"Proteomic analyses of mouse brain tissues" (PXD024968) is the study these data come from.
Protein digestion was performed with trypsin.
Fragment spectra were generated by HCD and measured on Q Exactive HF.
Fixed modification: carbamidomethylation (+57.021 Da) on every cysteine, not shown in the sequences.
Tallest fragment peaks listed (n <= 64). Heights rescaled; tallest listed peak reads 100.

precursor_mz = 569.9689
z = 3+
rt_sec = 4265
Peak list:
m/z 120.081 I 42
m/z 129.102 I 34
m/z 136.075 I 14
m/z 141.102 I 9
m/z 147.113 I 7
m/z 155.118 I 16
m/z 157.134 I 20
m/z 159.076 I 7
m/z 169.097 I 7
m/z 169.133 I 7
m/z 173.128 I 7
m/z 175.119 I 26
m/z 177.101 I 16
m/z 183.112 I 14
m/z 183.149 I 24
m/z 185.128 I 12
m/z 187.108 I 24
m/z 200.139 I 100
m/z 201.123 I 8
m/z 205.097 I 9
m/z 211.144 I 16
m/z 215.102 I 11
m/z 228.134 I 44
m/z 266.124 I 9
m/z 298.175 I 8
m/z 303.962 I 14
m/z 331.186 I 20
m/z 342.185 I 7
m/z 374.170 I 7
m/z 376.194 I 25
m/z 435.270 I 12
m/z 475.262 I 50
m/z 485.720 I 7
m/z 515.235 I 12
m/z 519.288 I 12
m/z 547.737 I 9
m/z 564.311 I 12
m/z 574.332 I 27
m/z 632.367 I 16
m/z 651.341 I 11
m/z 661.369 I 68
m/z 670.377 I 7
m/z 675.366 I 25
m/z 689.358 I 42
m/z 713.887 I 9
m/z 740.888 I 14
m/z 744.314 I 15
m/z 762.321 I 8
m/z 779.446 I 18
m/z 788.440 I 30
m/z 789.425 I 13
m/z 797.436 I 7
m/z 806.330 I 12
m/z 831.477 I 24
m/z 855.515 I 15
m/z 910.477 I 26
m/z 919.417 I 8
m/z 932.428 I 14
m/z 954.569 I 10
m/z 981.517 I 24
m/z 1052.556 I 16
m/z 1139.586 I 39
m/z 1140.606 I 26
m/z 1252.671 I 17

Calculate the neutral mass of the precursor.
A neutral mass of 1706.885 Da follows from (m/z − 1.00728) × 3.

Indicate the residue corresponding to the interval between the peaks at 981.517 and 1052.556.
It works out to 71.039, which fits alanine (A) (residue mass 71.037).

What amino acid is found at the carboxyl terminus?
Lysine [K].

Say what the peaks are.
120.081 -> F immonium; 129.102 -> y1-H2O; 147.113 -> y1; 200.139 -> a2; 228.134 -> b2; 298.175 -> int. PLS; 342.185 -> int. IMP; 519.288 -> y4; 632.367 -> y5; 675.366 -> y12(2+); 740.888 -> y13(2+); 779.446 -> y6; 910.477 -> y7; 981.517 -> y8; 1052.556 -> y9; 1139.586 -> y10; 1252.671 -> y11

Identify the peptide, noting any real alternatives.
NIMPLSAAMFLSERK (very strong)
Likely also present: HQYTMTLGLPEFIR [z=3] - 175.119 -> y1; 266.124 -> b2; 435.270 -> y3; 564.311 -> y4; 661.369 -> y5; 762.321 -> b6; 831.477 -> y7; 932.428 -> b8